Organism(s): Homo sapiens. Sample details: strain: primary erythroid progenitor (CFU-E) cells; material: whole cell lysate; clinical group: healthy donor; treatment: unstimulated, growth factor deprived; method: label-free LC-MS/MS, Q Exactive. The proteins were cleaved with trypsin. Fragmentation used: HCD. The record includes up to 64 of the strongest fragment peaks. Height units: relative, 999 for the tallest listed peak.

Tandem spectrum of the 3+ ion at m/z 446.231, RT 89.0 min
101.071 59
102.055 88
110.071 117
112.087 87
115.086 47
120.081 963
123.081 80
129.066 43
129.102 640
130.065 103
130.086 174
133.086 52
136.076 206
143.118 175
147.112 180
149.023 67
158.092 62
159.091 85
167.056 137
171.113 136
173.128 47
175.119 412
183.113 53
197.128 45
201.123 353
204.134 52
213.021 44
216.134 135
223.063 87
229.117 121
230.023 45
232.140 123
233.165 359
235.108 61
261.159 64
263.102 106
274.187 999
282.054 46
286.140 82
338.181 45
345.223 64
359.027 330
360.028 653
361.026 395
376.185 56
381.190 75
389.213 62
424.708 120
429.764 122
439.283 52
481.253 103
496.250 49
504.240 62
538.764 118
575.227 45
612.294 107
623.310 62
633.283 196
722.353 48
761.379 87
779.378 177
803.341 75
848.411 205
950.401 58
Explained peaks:
102.055: E immonium
112.087: R-NH3 immonium
120.081: F immonium
158.092: y1-NH3
173.128: internal LS-CO
175.119: y1
183.113: internal LS-H2O
201.123: internal LS
216.134: internal SK
229.117: internal N(+0.98)L
233.165: a2
235.108: internal FN(+0.98)-CO
261.159: b2
263.102: internal FN(+0.98)
274.187: y2
376.185: b3
381.190: y6²⁺
389.213: y3
424.708: y7²⁺
481.253: y8²⁺
504.240: y4
538.764: y9²⁺
612.294: y10²⁺
633.283: y5
761.379: y6
848.411: y7
Peptide: LFN(+0.98)LSKEDDVR
Estimated probability: 99%
PTMs: deamidation on N3
Molecular formula: C58H93N15O21
Calculated mass: 1335.6670 Da
Matched intensity: 51%